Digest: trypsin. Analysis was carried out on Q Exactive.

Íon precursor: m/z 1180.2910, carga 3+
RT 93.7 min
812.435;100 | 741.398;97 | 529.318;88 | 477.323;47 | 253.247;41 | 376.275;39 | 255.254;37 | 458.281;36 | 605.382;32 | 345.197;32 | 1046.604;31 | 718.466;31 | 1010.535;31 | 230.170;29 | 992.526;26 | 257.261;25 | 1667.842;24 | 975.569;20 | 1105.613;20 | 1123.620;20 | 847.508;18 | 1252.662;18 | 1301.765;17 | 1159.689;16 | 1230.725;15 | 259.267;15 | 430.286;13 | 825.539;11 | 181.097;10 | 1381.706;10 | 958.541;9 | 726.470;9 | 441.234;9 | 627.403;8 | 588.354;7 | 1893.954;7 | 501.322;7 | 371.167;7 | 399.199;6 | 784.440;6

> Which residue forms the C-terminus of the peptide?
K, that is, lysine.

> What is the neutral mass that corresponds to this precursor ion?
(m/z − 1.00728) × 3 = 3537.851 Da.

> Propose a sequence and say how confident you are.
[TMT6plex]-DIAPDAPTLEETNANLDEVAALAQELQTK[TMT6plex]
Reliability: 99%
Other contenders: none in contention

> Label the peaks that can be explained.
376.275	y1 +K[TMT6plex]
477.323	y2 +T
605.382	y3 +Q
718.466	y4 +L
847.508	y5 +E
975.569	y6 +Q
1046.604	y7 +A
1159.689	y8 +L
1230.725	y9 +A
1301.765	y10 +A
345.197	b1 +[TMT6plex]-D
458.281	b2 +I
529.318	b3 +A
741.398	b5 +PD
812.435	b6 +A
1010.535	b8 +PT
1123.620	b9 +L
1252.662	b10 +E
1381.706	b11 +E
1667.842	b14 +TNA
588.354	y3-NH3
958.541	y6-NH3
992.526	b8-H2O
1105.613	b9-H2O
430.286	a2
501.322	a3
784.440	a6
441.234	internal PTLE
230.170	whole tag

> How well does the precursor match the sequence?
The m/z should be 1180.2891 in theory, so the error is +1.6 ppm.

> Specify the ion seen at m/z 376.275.
m/z 376.275: y1, the last residue (K), charge 1+.

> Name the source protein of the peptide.
Xylose isomerase (KIW84_040385, A0A9D4XA28, Pisum sativum), residues 147 to 175.